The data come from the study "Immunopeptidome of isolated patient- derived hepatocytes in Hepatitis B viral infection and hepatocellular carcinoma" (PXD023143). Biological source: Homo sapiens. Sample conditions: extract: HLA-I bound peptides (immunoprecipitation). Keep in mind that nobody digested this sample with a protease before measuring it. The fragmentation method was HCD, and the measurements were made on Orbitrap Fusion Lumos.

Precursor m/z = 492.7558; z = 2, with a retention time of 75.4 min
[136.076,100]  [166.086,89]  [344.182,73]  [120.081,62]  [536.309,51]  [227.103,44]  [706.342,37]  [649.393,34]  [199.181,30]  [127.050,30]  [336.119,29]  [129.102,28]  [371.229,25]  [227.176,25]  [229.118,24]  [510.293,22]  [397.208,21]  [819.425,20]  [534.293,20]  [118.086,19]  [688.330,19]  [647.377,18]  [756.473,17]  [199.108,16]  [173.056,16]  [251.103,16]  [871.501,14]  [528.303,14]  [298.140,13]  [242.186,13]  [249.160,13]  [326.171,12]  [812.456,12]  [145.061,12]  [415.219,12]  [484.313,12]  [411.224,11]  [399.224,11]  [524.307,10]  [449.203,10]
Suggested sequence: GDYLKELF
Confidence in the match: 0.99
Modified residues: none | Elemental formula: C47H69N9O14 | Error: +0.7 ppm | Explained intensity: 53% | Source protein: mRNA-capping enzyme (RNGTT, O60942) | Measured neutral mass: 983.497 Da
Marked peaks:
[136.076,100] [imm. Y]  [166.086,89] [y1]  [344.182,73] [?]  [120.081,62] [imm. F]  [536.309,51] [y4]  [227.103,44] [?]  [706.342,37] [b6]  [649.393,34] [y5]  [199.181,30] [?]  [127.050,30] [?]  [336.119,29] [b3]  [129.102,28] [?]  [371.229,25] [internal LKE]  [227.176,25] [?]  [229.118,24] [?]  [510.293,22] [?]  [397.208,21] [?]  [819.425,20] [b7]  [534.293,20] [internal YLKE]  [118.086,19] [?]  [688.330,19] [b6-H2O]  [647.377,18] [?]  [756.473,17] [?]  [199.108,16] [?]  [173.056,16] [b2]  [251.103,16] [?]  [871.501,14] [?]  [528.303,14] [?]  [298.140,13] [?]  [242.186,13] [internal LK]  [249.160,13] [?]  [326.171,12] [?]  [812.456,12] [y6]  [145.061,12] [a2]  [415.219,12] [?]  [484.313,12] [internal LKEL]  [411.224,11] [?]  [399.224,11] [?]  [524.307,10] [?]  [449.203,10] [b4]